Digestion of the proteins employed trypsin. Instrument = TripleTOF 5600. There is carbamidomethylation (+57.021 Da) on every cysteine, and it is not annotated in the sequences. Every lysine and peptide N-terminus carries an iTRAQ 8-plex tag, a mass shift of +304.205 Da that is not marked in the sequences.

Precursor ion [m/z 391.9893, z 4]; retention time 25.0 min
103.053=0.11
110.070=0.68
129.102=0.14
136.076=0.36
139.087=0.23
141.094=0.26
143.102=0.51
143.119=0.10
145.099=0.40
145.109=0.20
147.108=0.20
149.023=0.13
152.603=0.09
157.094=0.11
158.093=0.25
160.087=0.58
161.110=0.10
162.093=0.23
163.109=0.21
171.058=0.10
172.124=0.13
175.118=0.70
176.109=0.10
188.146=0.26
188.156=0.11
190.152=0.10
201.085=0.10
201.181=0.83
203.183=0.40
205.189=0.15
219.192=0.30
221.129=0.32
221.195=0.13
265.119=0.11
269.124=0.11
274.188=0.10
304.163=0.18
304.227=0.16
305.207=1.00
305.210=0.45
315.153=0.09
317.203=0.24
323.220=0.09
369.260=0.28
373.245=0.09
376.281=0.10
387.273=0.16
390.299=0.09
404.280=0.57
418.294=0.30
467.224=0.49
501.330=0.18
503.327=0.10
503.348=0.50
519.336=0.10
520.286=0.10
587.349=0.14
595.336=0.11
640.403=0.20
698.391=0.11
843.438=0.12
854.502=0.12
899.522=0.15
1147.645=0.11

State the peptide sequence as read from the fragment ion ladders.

Neutral mass 1563.928 Da (precursor m/z 391.9893, 4+).

The y series goes from the C-terminus, and its starting value is water plus a proton (19.018):
y1 175.118: +156.100 = R
y2 304.163: +129.045 = E
y3 467.224: +163.061 = Y
y4 899.522: +432.298 = K(+304.21)
y6 1147.645: +248.123 = a mass that would fit F + T
From the last y ion to the whole peptide (MH+): 417.29 = L/I with the terminal +304.21

b ladder from the N-terminus, baseline proton = 1.007:
b1 418.294: +417.287 = L/I with the terminal +304.21
b2 519.336: +101.042 = T

From b 519.336, y 899.522 and the neutral mass: 147.08 = F

The peptide in the match is LTFKYER, at 1563.923 Da by calculation. The steps do not tell L from I, so the letters chosen there are not shown by the ladders.

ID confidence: 90%
Peak labels:
y1 +R	175.118
y2 +E	304.163
y3 +Y	467.224
y4 +K	899.522
y6 +TF	1147.645
b1 +L	418.294
b2 +T	519.336
y1-NH3	158.093
b2-H2O	501.330
a1	390.299
Y immonium	136.076
tag ion	305.210